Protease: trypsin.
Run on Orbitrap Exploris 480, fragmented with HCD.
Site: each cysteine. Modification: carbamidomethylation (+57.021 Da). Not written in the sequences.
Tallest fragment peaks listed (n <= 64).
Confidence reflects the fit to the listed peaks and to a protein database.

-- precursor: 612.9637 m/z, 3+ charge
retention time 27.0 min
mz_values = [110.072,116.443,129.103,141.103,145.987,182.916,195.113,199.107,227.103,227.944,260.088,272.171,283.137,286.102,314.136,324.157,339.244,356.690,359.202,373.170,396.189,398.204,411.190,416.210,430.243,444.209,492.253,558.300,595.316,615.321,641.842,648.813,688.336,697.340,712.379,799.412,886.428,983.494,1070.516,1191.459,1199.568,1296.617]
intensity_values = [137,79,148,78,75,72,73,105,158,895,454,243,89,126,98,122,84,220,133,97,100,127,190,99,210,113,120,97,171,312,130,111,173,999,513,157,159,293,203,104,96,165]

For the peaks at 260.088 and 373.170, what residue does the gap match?
Gap 113.082: leucine or isoleucine (L/I), residue mass 113.084.

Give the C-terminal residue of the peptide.
Residue: arginine (R).

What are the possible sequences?
- SGDLAPPESPSSPGQASPR - confident

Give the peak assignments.
195.113 [int PP], 199.107 [int PE-CO], 227.103 [int PE], 260.088 [b3], 272.171 [y2], 314.136 [int PES], 324.157 [int PPE], 356.690 [y7²⁺], 359.202 [y3], 373.170 [b4], 411.190 [int PPES], 430.243 [y4], 444.209 [b5], 492.253 [y10²⁺], 558.300 [y5], 615.321 [y6], 648.813 [y13²⁺], 688.336 [y14-H2O²⁺], 697.340 [y14²⁺], 712.379 [y7], 799.412 [y8], 886.428 [y9], 983.494 [y10], 1070.516 [y11], 1199.568 [y12], 1296.617 [y13]

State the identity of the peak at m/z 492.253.
It is y10²⁺ at m/z 492.253: the last 10 residues (PSSPGQASPR), charge 2+.